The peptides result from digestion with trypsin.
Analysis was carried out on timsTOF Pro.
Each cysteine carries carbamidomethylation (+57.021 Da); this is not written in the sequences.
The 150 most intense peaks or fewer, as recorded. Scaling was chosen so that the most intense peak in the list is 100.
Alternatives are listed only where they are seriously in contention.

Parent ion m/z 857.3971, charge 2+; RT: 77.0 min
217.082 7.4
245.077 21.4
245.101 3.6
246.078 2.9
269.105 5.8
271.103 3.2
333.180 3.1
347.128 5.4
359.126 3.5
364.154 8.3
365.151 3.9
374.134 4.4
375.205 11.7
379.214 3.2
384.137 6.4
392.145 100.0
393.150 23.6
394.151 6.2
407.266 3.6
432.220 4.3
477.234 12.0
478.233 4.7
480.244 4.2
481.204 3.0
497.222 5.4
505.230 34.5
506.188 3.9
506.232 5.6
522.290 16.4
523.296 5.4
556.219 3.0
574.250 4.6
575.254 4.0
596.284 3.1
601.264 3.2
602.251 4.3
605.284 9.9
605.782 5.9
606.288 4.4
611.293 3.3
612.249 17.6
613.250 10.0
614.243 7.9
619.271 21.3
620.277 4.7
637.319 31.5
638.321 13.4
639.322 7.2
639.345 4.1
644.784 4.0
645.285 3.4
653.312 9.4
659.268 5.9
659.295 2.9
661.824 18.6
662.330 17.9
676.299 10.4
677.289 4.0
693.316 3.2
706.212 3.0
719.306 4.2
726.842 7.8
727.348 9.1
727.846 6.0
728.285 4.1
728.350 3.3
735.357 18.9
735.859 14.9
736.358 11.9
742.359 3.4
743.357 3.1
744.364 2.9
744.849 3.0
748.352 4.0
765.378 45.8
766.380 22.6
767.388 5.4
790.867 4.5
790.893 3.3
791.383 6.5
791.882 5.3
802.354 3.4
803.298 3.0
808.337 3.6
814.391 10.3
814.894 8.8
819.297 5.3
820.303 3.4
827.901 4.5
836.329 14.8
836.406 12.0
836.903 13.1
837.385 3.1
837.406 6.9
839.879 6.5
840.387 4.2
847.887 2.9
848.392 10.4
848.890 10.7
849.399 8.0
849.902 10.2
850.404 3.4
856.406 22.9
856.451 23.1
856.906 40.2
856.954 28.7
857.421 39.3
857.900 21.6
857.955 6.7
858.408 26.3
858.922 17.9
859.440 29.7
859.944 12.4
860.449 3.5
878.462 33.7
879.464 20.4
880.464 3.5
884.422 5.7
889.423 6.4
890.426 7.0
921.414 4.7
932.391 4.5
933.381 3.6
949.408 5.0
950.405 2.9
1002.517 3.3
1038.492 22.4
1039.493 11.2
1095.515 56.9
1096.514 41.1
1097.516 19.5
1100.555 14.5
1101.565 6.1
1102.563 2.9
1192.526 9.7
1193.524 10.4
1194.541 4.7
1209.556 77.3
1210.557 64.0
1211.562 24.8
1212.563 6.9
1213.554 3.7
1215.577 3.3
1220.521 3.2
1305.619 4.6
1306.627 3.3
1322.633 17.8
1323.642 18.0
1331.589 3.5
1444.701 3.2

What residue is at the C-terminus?
It is lysine (K).

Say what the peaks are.
407.266 -> y3 +FLK, 522.290 -> y4 +D, 637.319 -> y5 +D, 765.378 -> y6 +Q, 878.462 -> y7 +L, 1038.492 -> y8 +C, 1095.515 -> y9 +G, 1209.556 -> y10 +N, 605.284 -> y10²⁺, 1322.633 -> y11 +I, 661.824 -> y11²⁺, 735.357 -> y12²⁺ +F, 245.077 -> b2 +DE, 392.145 -> b3 +F, 505.230 -> b4 +I, 619.271 -> b5 +N, 676.299 -> b6 +G, 836.329 -> b7 +C, 949.408 -> b8 +L, 748.352 -> y6-NH3, 1192.526 -> y10-NH3, 1305.619 -> y11-NH3, 653.312 -> y11-NH3²⁺, 726.842 -> y12-NH3²⁺, 790.867 -> y13-H2O²⁺, 374.134 -> b3-H2O, 601.264 -> b5-H2O, 602.251 -> b5-NH3, 659.268 -> b6-NH3, 819.297 -> b7-NH3, 932.391 -> b8-NH3, 217.082 -> a2, 364.154 -> a3, 477.234 -> a4, 921.414 -> a8, 848.392 -> precursor-H2O²⁺, 375.205 -> internal FIN, 506.188 -> internal QDDF, 393.150 -> b3 13C, 394.151 -> b3 13C2, 478.233 -> a4 13C, 506.232 -> b4 13C, 523.296 -> y4 13C, 605.782 -> y10²⁺ 13C, 606.288 -> y10²⁺ 13C2, 620.277 -> b5 13C, 638.321 -> y5 13C, 639.322 -> y5 13C2, 662.330 -> y11²⁺ 13C, 727.348 -> y12-NH3²⁺ 13C, 727.846 -> y12-NH3²⁺ 13C2, 728.350 -> y12-NH3²⁺ 13C3, 735.859 -> y12²⁺ 13C, 736.358 -> y12²⁺ 13C2, 766.380 -> y6 13C, 767.388 -> y6 13C2, 820.303 -> b7-NH3 13C, 848.890 -> precursor-H2O²⁺ 13C, 849.399 -> precursor-H2O²⁺ 13C2, 849.902 -> precursor-H2O²⁺ 13C3, 879.464 -> y7 13C, 880.464 -> y7 13C2, 950.405 -> b8 13C, 1039.493 -> y8 13C, 1096.514 -> y9 13C, 1097.516 -> y9 13C2, 1193.524 -> y10-NH3 13C, 1210.557 -> y10 13C, 1211.562 -> y10 13C2, 1212.563 -> y10 13C3, 1306.627 -> y11-NH3 13C, 1323.642 -> y11 13C

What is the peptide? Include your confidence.
DEFINGCLQDDFLK
Estimated confidence: confident